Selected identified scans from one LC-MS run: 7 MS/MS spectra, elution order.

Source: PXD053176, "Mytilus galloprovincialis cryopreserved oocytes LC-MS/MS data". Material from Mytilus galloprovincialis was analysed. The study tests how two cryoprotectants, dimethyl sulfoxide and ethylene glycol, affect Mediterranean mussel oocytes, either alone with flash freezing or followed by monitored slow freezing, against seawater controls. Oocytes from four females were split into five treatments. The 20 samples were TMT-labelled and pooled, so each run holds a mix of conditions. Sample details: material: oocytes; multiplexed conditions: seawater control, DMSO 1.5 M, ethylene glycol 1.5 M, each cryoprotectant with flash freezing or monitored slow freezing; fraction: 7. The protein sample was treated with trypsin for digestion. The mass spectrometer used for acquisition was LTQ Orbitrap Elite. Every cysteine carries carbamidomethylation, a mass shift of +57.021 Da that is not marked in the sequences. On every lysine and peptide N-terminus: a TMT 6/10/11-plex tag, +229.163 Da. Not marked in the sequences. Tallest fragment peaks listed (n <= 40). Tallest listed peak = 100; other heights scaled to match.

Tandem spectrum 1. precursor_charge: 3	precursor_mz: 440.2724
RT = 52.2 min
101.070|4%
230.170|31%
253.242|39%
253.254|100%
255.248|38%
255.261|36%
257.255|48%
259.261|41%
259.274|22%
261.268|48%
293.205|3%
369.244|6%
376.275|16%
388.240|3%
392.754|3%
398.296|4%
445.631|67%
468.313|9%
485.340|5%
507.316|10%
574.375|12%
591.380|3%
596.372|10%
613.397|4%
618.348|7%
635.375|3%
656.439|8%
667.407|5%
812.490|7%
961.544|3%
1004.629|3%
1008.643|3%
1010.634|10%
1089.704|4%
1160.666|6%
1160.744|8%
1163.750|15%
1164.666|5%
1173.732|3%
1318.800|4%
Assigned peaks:
mz,ion
376.28,y1
507.32,y2
635.38,y3
485.34,b2
613.40,b3
812.49,b5
618.35,y3-NH3
468.31,b2-NH3
596.37,b3-NH3
667.41,b4-NH3
1318.80,p
101.07,immonium Q
230.17,cleaved tag
Candidate: RVQAQMK, 90%

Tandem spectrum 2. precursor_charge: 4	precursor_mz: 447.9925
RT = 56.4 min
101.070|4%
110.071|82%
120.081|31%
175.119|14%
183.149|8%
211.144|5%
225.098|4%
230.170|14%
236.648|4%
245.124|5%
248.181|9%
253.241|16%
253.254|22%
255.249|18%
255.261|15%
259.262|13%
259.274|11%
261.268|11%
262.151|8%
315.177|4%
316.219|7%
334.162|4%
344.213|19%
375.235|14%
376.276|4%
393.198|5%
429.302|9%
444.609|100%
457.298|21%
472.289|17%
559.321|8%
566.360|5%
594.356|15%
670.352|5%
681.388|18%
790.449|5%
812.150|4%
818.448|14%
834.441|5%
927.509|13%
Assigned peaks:
mz,ion
175.12,y1
262.15,y2
375.24,y3
472.29,y4
236.65,y4++
559.32,y5
834.44,y7
344.21,b1
457.30,b2
594.36,b3
681.39,b4
818.45,b5
245.12,y2-NH3
670.35,y6-NH3
316.22,a1
429.30,a2
566.36,a3
790.45,a5
183.15,int(PL-CO)
211.14,int(PL)
225.10,int(HS)
101.07,immonium Q
110.07,immonium H
120.08,immonium F
230.17,cleaved tag
Candidate: NLHSHHFQSPLSR, 99%

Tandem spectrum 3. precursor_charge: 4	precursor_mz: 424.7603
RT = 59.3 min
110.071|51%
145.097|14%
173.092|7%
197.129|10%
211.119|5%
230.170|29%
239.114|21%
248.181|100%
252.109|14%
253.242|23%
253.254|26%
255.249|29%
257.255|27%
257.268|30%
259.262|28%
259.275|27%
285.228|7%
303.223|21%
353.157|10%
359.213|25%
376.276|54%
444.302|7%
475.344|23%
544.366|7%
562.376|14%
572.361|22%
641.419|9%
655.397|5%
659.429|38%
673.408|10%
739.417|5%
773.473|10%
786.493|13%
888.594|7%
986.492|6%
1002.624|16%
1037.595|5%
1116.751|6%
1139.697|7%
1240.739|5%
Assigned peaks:
mz,ion
376.28,y1
475.34,y2
562.38,y3
659.43,y4
773.47,y5
444.30,b2
572.36,b4
786.49,b6
1037.60,b8
544.37,y3-H2O
641.42,y4-H2O
353.16,int(THN)
110.07,immonium H
230.17,cleaved tag
Candidate: LTAGITHNPSVK, 95%

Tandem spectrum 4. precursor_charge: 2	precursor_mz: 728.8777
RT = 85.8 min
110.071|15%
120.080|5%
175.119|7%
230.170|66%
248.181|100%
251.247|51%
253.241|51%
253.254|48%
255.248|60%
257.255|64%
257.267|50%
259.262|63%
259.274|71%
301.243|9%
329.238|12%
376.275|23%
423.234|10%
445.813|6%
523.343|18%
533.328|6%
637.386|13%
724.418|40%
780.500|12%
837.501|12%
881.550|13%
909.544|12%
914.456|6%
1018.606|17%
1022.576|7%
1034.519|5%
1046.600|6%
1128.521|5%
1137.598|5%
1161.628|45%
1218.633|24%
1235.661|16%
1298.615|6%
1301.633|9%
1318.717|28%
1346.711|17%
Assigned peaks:
mz,ion
175.12,y1
423.23,y3
1128.52,y10
329.24,b1
1034.52,b8
301.24,a1
120.08,immonium F
230.17,cleaved tag
Candidate: VTTSAETDFTR, 90%

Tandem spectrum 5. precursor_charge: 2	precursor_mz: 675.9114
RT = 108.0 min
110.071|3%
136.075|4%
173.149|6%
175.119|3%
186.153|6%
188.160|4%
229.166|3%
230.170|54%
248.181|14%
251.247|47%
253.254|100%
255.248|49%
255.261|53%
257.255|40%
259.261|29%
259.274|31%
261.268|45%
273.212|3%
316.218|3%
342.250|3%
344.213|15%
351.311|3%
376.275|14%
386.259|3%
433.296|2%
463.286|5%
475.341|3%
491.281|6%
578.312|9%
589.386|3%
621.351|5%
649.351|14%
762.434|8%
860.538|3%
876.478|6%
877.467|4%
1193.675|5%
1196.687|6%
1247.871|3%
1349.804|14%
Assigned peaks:
mz,ion
376.28,y1
475.34,y2
589.39,y3
860.54,y6
344.21,b1
491.28,b2
578.31,b3
649.35,b4
762.43,b5
876.48,b6
316.22,a1
463.29,a2
621.35,a4
230.17,cleaved tag
Candidate: NFSALNVK, 90%

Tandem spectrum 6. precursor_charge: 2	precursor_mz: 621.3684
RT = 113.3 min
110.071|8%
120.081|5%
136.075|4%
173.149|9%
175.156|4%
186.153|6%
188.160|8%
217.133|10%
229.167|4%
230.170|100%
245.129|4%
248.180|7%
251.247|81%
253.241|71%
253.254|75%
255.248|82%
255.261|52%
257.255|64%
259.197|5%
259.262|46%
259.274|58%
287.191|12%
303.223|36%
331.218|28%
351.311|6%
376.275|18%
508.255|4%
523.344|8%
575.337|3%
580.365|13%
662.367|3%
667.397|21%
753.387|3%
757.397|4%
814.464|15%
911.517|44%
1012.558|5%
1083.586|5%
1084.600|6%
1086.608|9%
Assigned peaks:
mz,ion
376.28,y1
523.34,y2
580.37,y3
667.40,y4
814.46,y5
911.52,y6
331.22,b1
575.34,b3
662.37,b4
303.22,a1
120.08,immonium F
230.17,cleaved tag
Candidate: TPFSGFK, 99%

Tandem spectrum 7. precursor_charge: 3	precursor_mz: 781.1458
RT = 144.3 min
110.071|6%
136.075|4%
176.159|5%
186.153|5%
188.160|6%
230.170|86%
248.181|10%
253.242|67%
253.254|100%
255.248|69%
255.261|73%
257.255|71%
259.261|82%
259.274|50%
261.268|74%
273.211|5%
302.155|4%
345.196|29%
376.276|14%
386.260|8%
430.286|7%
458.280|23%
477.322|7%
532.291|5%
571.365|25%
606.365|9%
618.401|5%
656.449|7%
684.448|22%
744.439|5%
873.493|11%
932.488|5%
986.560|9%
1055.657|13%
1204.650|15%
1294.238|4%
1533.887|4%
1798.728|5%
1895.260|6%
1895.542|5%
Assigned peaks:
mz,ion
376.28,y1
477.32,y2
606.37,y3
345.20,b1
458.28,b2
571.37,b3
684.45,b4
430.29,a2
656.45,a4
230.17,cleaved tag
Candidate: DILLPKPLCNLETK, 90%